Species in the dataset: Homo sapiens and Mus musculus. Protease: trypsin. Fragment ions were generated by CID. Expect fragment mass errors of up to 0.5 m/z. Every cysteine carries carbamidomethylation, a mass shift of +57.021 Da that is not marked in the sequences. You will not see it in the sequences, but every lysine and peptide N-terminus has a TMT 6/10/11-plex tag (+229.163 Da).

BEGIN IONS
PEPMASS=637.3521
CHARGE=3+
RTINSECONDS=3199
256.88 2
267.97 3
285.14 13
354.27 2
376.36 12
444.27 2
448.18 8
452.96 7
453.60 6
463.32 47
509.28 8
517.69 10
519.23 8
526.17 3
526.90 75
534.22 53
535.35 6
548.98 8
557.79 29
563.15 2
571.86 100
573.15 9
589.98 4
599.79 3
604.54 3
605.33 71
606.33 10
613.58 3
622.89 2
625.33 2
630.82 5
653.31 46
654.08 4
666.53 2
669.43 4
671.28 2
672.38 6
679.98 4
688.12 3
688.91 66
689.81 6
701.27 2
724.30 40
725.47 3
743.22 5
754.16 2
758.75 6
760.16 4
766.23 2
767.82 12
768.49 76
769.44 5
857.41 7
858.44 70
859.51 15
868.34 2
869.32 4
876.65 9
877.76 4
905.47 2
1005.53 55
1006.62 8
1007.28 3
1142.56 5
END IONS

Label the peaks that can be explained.
mz,ion
376.36,y1 +K
463.32,y2 +S
534.22,y3 +A
605.33,y4 +A
768.49,y5 +Y
905.47,y6 +H
526.90,y7++ +F
669.43,y10++ +VAD
444.27,b2 +LT
672.38,b4 +EV
858.44,b6 +AD
1005.53,b7 +F
1142.56,b8 +H
571.86,b8++
653.31,b9++ +Y
688.91,b10++ +A
724.30,b11++ +A
767.82,b12++ +S
535.35,y3 isotope
606.33,y4 isotope
769.44,y5 isotope
859.51,b6 isotope
1006.62,b7 isotope

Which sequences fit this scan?
LTEVADFHYAASK
Assignment confidence: 99%